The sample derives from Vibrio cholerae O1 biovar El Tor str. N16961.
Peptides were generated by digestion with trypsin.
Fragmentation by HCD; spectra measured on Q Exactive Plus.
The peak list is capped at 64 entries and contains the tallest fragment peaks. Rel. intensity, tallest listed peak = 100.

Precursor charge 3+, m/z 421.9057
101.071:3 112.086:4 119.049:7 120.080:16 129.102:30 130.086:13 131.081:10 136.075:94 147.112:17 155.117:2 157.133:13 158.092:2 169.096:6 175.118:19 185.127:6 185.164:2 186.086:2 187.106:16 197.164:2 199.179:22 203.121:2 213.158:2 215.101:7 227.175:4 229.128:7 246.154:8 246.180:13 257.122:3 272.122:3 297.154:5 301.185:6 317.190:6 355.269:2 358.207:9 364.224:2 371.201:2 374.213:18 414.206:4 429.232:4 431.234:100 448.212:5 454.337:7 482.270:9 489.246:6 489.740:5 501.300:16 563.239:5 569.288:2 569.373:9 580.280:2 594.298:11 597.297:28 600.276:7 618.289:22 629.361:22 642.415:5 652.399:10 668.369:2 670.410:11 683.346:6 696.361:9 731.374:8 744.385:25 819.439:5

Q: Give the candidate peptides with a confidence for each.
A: {"KIIVDTYGGAAR": 0.99}

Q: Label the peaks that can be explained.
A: 431.234 = y(5); 136.075 = imm(Y); 199.179 = internal II-CO; 175.118 = y(1); 374.213 = y(4); 187.106 = internal VD-CO; 670.410 = b(6); 594.298 = y(6); 652.399 = b(6)-H2O; 246.154 = y(2); 229.128 = y(2)-NH3; 215.101 = internal VD; 454.337 = b(4); 317.190 = y(3); 642.415 = a(6); 227.175 = internal II; 112.086 = imm(R-NH3); 429.232 = internal IVDT; 414.206 = y(5)-NH3; 257.122 = internal GGAA; 158.092 = y(1)-NH3; 355.269 = b(3); 185.164 = internal IV-CO; 213.158 = internal IV; 186.086 = internal GGA